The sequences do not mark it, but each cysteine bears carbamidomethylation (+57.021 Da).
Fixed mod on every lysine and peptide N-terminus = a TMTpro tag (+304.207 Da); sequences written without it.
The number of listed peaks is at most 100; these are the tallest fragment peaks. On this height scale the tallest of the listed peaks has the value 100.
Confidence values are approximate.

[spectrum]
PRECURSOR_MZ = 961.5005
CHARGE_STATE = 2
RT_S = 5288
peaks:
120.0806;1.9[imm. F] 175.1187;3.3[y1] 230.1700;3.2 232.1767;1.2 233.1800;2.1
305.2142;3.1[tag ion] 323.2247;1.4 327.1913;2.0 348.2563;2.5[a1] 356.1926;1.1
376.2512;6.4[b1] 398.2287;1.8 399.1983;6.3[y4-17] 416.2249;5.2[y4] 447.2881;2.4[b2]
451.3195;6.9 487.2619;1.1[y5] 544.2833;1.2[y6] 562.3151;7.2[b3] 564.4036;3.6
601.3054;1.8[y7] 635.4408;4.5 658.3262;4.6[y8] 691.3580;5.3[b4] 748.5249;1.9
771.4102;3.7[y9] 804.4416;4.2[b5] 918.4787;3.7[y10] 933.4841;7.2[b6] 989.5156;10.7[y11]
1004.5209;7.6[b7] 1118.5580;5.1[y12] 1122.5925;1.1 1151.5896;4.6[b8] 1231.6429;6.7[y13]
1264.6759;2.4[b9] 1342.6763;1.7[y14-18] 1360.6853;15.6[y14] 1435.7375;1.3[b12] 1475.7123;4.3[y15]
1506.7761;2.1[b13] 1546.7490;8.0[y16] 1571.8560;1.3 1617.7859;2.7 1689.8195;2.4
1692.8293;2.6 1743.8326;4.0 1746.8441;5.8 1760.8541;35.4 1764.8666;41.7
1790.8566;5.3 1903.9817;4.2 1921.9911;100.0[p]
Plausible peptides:
* AADELEAFLGGGAPGSR	99%
Modified residues: only the fixed ones
Elemental formula: C77[13C]7H133N21[15N]2O28
Share of listed intensity explained: 64%
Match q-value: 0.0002
Protein match: Rab-like protein 6 (Rabl6, A6JT87)
Observed mass: 1920.986 Da
Stretches of unproven order: P14-S16

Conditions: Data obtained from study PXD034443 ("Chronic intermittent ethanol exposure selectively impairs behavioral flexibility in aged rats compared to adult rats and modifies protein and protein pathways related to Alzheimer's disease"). The sample is from Rattus norvegicus. Sample details: material: hippocampus; time: aged (70 weeks old at start); tmt mix: ethanol gavage and water gavage rats; fraction: 22. The protein sample was treated with trypsin for digestion. Run on Q Exactive HF.